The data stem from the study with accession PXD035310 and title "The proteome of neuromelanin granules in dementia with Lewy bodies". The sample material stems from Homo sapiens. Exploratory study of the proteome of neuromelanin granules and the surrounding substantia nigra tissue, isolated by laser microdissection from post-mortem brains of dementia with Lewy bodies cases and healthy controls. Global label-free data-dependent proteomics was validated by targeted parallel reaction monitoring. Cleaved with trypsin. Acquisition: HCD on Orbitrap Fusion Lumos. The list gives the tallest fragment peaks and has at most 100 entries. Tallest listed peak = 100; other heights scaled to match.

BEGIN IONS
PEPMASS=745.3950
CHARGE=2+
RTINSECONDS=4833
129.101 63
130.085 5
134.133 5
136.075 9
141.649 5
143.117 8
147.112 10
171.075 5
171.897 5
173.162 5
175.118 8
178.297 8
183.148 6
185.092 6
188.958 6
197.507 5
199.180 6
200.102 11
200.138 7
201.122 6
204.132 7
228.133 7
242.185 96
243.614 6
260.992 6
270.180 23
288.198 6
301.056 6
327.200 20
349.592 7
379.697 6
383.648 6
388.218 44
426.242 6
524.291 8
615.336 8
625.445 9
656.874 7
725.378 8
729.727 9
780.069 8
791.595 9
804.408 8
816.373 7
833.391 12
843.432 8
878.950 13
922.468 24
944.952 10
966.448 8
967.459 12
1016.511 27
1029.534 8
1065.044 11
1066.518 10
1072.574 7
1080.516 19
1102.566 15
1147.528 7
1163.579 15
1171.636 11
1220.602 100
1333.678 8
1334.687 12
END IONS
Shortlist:
  [Carbamidomethyl]-VLGFC[Carbamidomethyl]QLNLPSGK	75%
  another sequence or form	25%
Neutral mass: 1488.775 Da
What each peak is: 129.101 -> a1; 130.085 -> y1-NH3; 147.112 -> y1; 185.092 -> int. PS; 200.138 -> int. LN-CO; 204.132 -> y2; 228.133 -> int. LN; 242.185 -> a2; 270.180 -> b2; 327.200 -> b3; 388.218 -> y4; 615.336 -> y6; 1016.511 -> y9; 1102.566 -> b9; 1163.579 -> y10; 1220.602 -> y11; 1333.678 -> y12; 1334.687 -> y12 M+1